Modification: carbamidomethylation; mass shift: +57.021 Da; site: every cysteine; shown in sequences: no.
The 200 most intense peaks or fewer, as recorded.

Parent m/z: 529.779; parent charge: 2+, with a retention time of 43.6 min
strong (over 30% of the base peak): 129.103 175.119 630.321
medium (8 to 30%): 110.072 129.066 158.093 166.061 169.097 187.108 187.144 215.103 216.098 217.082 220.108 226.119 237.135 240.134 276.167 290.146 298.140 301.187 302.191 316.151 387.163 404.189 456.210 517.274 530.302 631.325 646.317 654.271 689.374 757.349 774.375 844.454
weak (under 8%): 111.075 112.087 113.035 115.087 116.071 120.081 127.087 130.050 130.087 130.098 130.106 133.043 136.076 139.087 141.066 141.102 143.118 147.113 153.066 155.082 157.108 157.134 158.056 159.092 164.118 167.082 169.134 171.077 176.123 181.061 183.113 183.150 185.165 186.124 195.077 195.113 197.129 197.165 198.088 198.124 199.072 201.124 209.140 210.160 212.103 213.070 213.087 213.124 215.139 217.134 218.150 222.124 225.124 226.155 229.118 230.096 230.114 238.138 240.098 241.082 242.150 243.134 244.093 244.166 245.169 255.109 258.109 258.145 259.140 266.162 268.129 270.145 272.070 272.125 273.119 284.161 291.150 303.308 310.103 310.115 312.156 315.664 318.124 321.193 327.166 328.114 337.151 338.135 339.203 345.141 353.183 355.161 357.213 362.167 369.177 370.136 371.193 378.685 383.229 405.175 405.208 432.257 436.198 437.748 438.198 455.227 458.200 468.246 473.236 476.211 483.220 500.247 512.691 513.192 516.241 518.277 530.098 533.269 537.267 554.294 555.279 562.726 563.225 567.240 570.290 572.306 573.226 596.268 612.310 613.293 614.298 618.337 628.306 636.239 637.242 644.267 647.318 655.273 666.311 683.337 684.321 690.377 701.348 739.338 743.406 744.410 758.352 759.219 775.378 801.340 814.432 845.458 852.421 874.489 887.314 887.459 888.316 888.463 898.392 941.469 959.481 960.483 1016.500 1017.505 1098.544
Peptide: VDTLPQETR, 0.99
Mods: none
Formula: C44H75N13O17
Monoisotopic mass: 1057.5404 Da
Matched intensity: 33%
Backbone bonds with an ion: 8 of 8
Source protein: Uteroglobin (Scgb1a1, Q06318)
Location: 66-74
Stretches of unproven order: none
Peak labels:
112.087 → imm R-NH3
157.108 → y1-H2O
158.093 → y1-NH3
175.119 → y1
176.123 → y1 isotope
187.108 → a2
215.103 → b2
259.140 → y2-NH3
276.167 → y2
298.140 → b3-H2O
315.664 → y5++
316.151 → b3
337.151 → PQE-H2O internal
339.203 → LPQ internal
355.161 → PQE internal
405.208 → y3
456.210 → PQET internal
468.246 → LPQE internal
516.241 → y4-NH3
533.269 → y4
612.310 → y5-H2O
613.293 → y5-NH3
614.298 → y5-NH3 isotope
630.321 → y5
631.325 → y5 isotope
743.406 → y6
744.410 → y6 isotope
844.454 → y7
845.458 → y7 isotope
941.469 → y8-H2O
959.481 → y8
960.483 → y8 isotope

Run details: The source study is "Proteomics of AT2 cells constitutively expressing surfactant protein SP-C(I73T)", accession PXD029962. The specimen is from Mus musculus. Recorded for this sample: strain: C57BL/6J; material: isolated lung alveolar type 2 cells; genotype: wild type (WT/CreERT). The protein sample was treated with trypsin for digestion. Peptides were fragmented with HCD and the spectra were recorded on Q Exactive HF.